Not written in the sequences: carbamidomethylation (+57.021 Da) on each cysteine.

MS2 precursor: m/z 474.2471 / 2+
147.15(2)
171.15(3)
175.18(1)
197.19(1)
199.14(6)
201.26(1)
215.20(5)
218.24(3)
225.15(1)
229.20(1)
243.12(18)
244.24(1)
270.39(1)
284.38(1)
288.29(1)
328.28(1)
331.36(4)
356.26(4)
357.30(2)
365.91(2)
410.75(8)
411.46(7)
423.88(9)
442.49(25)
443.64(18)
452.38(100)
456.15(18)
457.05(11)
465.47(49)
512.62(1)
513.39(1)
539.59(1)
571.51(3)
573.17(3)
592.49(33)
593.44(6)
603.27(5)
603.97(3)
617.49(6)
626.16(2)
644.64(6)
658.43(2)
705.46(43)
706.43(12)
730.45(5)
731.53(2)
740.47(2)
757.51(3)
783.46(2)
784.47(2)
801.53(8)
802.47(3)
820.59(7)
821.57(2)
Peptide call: (+26)-TDLNM(ox)LAK
Confidence: leaning, 75%
Observed mass: 946.480 Da
Fragment matches: b4-H2O (452.38), prec-H2O++ (465.47), y6 (705.46), y5 (592.49), a4 (442.49), b2 (243.12), y6 iso1 (706.43), y7++ (410.75), b7 (801.53), y7 (820.59), y5 iso1 (593.44), b5 (617.49), a2 (215.20), b6 (730.45), b3 (356.26), y3 (331.36), y2 (218.24), b7-NH3 (784.47), y1 (147.15), b6 iso1 (731.53), y7 iso1 (821.57)

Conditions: The origin of the sample is Arabidopsis thaliana. The proteins underwent trypsin digestion. MS used: LTQ Orbitrap Velos. Low-resolution MS/MS; allow 0.5 m/z on fragment masses.